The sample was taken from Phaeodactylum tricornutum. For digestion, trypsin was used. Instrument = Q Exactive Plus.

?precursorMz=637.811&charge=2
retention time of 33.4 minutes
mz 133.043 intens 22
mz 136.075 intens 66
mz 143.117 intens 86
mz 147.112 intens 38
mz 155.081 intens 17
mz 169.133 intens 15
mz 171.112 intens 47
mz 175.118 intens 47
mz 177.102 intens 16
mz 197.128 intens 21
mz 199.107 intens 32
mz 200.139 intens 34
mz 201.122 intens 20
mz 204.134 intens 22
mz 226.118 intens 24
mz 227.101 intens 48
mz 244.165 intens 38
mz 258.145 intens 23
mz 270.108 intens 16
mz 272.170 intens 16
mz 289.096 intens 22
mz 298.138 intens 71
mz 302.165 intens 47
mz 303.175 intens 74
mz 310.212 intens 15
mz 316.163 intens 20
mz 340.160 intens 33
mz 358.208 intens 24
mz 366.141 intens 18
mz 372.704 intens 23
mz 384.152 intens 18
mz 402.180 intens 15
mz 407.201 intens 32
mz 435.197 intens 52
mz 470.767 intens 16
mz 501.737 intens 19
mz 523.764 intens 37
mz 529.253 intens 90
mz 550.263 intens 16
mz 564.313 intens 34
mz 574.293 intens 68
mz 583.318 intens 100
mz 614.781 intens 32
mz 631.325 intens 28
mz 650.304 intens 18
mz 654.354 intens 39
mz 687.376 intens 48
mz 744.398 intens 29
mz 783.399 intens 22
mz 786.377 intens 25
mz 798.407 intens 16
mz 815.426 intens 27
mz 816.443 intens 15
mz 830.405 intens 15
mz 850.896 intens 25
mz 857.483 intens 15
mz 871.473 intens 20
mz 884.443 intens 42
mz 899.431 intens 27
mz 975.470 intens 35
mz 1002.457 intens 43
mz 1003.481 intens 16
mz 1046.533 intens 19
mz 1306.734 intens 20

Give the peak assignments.
175.118 is y(1) | 303.175 is y(2) | 574.293 is y(5) | 687.376 is y(6) | 815.426 is y(7) | 975.470 is y(8) | 798.407 is y(7)-NH3 | 133.043 is Imm-C(cam)

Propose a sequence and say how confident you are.
ADIC[+57.0215]QLGVDQR
Assignment confidence: 99%
Likely interfering peptide: VAPEAHPVLLTEAPQNPK [z=3] - 147.112 is y(1) | 171.112 is b(2) | 244.165 is y(2) | 358.208 is y(3) | 583.318 is y(5) | 654.354 is y(6) | 783.399 is y(7) | 884.443 is y(8) | 1306.734 is y(12)